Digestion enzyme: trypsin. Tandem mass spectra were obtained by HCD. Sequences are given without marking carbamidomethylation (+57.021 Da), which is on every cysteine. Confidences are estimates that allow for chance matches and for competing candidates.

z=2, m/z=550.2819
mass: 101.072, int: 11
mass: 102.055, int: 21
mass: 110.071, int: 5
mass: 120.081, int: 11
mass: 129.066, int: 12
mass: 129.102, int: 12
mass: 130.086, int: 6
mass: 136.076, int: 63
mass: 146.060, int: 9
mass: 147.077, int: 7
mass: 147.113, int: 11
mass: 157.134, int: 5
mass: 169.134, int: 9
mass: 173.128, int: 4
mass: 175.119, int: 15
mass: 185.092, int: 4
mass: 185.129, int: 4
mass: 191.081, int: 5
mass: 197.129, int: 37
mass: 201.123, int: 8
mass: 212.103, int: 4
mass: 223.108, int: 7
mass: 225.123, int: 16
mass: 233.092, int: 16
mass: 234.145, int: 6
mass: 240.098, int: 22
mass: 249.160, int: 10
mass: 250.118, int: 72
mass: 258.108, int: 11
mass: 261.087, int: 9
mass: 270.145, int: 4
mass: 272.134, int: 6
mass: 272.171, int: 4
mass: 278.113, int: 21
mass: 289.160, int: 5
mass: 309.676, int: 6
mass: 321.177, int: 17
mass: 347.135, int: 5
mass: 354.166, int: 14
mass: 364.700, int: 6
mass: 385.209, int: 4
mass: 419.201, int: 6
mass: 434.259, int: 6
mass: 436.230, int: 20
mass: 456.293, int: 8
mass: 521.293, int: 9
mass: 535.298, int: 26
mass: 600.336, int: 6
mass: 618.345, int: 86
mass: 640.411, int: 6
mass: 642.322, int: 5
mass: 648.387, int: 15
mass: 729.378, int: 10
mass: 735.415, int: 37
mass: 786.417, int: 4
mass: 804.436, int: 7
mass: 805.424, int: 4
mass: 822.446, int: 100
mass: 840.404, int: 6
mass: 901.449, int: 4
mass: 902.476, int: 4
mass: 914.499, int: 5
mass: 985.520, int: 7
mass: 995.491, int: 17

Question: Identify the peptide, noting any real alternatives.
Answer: [Gln->pyro-Glu]-QIEQPSLSSK
Certainty: 99%

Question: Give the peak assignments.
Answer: y6 (618.345), a2 (197.129), imm(E) (102.055), y3 (321.177), b2 (225.123), b3 (354.166), y1-18 (129.102), imm(Q) (101.072), y1 (147.113), y7-17 (729.378), y5 (521.293), y2 (234.145), y7-18^2+ (364.700), y4 (434.259), y6^2+ (309.676), y6-18 (600.336), y1-17 (130.086), int. PSLS (385.209)